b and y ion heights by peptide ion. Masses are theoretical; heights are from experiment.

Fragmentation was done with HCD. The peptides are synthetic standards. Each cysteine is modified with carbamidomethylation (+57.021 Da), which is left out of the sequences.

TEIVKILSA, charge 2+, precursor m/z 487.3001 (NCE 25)
177.087 26 y_2
231.098 100 b_2
290.171 2 y_3
344.182 18 b_3
372.255 7 y_7 2+
399.260 2 b_7 2+
403.255 2 y_4
442.776 3 b_8 2+
531.350 21 y_5
571.345 2 b_5
630.419 51 y_6
684.429 10 b_6
743.503 94 y_7
797.513 19 b_7
872.545 3 y_8
884.545 5 b_8

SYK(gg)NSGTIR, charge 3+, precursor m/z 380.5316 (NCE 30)
144.605 2 y_2 2+
175.119 64 y_1
195.129 4 y_3 2+
251.103 18 b_2
288.203 49 y_2
389.251 70 y_3
445.246 12 y_7 2+
446.272 100 y_4
493.241 19 b_3
533.304 65 y_5
647.347 59 y_6

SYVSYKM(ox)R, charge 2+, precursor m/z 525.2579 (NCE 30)
175.119 8 y_1
251.103 100 b_2
307.160 3 y_4 2+
322.154 4 y_2
350.171 14 b_3
350.676 22 y_5 2+
400.210 49 y_6 2+
437.203 4 b_4
450.249 14 y_3
481.742 14 y_7 2+
613.313 18 y_4
700.345 91 y_5
799.413 56 y_6

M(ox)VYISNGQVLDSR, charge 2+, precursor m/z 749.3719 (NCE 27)
175.119 3 y_1
247.111 50 b_2
262.151 29 y_2
377.178 13 y_3
410.174 82 b_3
488.246 2 y_9 2+
490.262 12 y_4
523.258 12 b_4
589.330 8 y_5
610.291 3 b_5
626.320 3 y_11 2+
717.389 12 y_6
774.410 17 y_7
781.355 2 b_7
888.453 22 y_8
975.485 100 y_9
1008.482 2 b_9
1088.569 47 y_10
1236.593 2 b_11
1251.633 57 y_11
1350.701 3 y_12

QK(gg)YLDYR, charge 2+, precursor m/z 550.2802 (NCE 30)
175.119 6 y_1
338.182 100 y_2
371.204 3 b_2
453.209 19 y_3
486.251 2 y_6 2+
534.267 2 b_3
566.293 17 y_4
729.357 45 y_5
762.378 2 b_5
971.495 2 y_6

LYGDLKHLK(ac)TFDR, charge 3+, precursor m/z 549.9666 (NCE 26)
175.119 2 y_1
277.155 7 b_2
411.229 2 y_6 2+
479.759 5 y_7 2+
538.262 4 y_4
543.806 3 y_8 2+
555.819 1 b_9 2+
600.348 12 y_9 2+
657.862 5 y_10 2+
686.373 100 y_11 2+
708.367 3 y_5
767.904 49 y_12 2+
821.452 3 y_6
958.510 6 y_7

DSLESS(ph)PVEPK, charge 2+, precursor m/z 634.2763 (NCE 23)
147.113 7 y_1
203.066 17 b_2
244.166 100 y_2
316.150 22 b_3
373.208 17 y_3
445.193 38 b_4
533.247 51 y_9 2+
569.329 26 y_5
736.328 22 y_6
823.360 93 y_7
952.402 55 y_8
1024.387 28 b_9
1065.486 20 y_9

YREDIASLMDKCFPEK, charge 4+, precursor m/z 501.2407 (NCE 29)
147.113 10 y_1
276.155 1 y_2
282.624 17 b_4 2+
320.172 2 b_2
339.166 2 b_5 2+
373.208 20 y_3
404.705 2 y_6 2+
418.201 1 b_7 2+
449.214 3 b_3
462.218 11 y_7 2+
520.277 6 y_4
527.738 47 y_8 2+
564.241 100 b_4
584.280 26 y_9 2+
627.797 83 y_10 2+
663.315 47 y_11 2+
677.325 54 b_5
680.307 10 y_5
748.362 13 b_6
808.402 9 y_6
835.394 6 b_7
923.429 18 y_7
1054.470 13 y_8

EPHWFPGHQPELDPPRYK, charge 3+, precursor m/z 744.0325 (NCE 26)
147.113 15 y_1
227.103 6 b_2
330.695 18 y_5 2+
364.162 9 b_3
550.241 24 b_4
557.798 18 y_9 2+
558.754 12 b_9 2+
607.281 6 b_10 2+
660.383 100 y_5
767.394 18 y_13 2+
785.857 9 b_13 2+
834.384 12 b_14 2+
840.928 15 y_14 2+
851.383 6 b_7
933.968 12 y_15 2+
988.442 9 b_8
1042.492 9 b_17 2+
1114.589 30 y_9

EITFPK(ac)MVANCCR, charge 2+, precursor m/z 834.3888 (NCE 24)
243.134 8 b_2
335.150 2 y_2
344.182 11 b_3
491.250 2 b_4
495.180 2 y_3
589.267 100 y_9 2+
609.223 5 y_4
662.802 35 y_10 2+
680.260 20 y_5
713.325 8 y_11 2+
758.408 2 b_6
779.329 14 y_6
910.369 13 y_7
1080.475 5 y_8
1177.527 100 y_9
1324.596 10 y_10
1425.644 5 y_11

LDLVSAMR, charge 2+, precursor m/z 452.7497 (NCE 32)
175.119 14 y_1
229.118 41 b_2
306.159 3 y_2
342.202 17 b_3
377.197 8 y_3
464.229 100 y_4
563.297 66 y_5
676.381 66 y_6
791.408 48 y_7